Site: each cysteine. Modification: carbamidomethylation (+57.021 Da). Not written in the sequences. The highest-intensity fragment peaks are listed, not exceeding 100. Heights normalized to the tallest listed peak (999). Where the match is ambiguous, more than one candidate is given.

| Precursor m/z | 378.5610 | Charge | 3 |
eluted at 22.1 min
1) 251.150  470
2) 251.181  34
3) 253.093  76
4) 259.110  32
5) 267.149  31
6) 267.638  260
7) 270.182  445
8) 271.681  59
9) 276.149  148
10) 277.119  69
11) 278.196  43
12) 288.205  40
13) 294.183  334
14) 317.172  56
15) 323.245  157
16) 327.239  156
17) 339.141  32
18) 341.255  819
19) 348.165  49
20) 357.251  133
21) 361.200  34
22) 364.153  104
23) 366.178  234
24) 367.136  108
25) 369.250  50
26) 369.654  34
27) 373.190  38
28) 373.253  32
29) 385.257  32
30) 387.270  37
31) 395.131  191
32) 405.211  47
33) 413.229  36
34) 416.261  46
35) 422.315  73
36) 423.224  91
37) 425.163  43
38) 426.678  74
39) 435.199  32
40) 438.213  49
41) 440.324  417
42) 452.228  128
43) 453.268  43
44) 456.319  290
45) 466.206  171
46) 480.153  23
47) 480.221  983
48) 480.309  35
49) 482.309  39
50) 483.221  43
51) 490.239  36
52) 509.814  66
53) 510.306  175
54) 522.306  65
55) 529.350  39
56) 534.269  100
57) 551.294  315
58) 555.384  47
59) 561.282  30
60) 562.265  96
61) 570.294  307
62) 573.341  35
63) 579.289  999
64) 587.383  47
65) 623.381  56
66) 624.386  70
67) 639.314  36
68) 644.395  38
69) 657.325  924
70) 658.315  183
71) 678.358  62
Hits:
1) IHDNVVVKIP, high
Mods: none
Calculated monoisotopic mass: 1132.6604 Da
Precursor mass error: +0.6 ppm
Intensity explained: 52%
Cleavages seen: 7 of 9
Assignments: {"251.150": "b2+", "278.196": "y5++", "327.239": "internal VVK", "341.255": "internal VKI", "348.165": "b3-H2O+", "357.251": "y3+", "366.178": "b3+", "367.136": "internal HDN", "440.324": "internal VVKI", "452.228": "a4+", "453.268": "b8++", "456.319": "y4+", "466.206": "internal HDNV", "480.221": "b4+", "551.294": "a5+", "555.384": "y5+", "561.282": "b5-H2O+", "562.265": "b5-NH3+", "579.289": "b5+", "678.358": "b6+"}

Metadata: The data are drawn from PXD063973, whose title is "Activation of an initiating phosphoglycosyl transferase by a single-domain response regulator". The sample derives from Myxococcus xanthus DK 1622. Experimental condition: strain: DK1622 background; material: cells. Proteolytic enzyme: trypsin. Acquired on Orbitrap Exploris 480 with HCD.